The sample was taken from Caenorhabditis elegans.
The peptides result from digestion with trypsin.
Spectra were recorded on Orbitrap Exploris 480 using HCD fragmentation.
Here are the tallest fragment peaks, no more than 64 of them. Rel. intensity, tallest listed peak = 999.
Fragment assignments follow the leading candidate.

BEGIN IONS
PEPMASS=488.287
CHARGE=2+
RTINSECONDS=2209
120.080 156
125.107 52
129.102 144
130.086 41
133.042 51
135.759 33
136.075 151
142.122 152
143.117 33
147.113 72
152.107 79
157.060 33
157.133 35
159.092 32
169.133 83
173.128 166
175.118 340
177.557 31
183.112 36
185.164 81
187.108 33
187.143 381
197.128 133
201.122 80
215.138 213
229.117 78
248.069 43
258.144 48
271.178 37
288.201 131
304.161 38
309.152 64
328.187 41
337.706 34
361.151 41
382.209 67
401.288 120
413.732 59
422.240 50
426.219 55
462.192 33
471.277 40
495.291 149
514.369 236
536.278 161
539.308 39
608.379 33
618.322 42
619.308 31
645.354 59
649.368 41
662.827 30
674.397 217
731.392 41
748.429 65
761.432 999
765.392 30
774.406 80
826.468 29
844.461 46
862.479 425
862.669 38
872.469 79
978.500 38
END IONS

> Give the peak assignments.
y1	175.118
y2	288.201
y3	401.288
y4	514.369
y5	674.397
y5(2+)	337.706
y6	761.432
y7	862.479
b2	215.138
y2-NH3	271.178
y7-H2O	844.461
b2-H2O	197.128
a2	187.143
SC[Carbamidomethyl] internal	248.069
SC[Carbamidomethyl]L internal	361.151
C(cam) immonium	133.042

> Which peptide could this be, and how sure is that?
LTSC[Carbamidomethyl]LILR (confidence 99%)

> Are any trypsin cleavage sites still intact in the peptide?
None were missed.

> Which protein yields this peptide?
SWI/SNF chromatin remodeling complex subunit swsn-7 (swsn-7, Q09441), residues 1079 to 1086.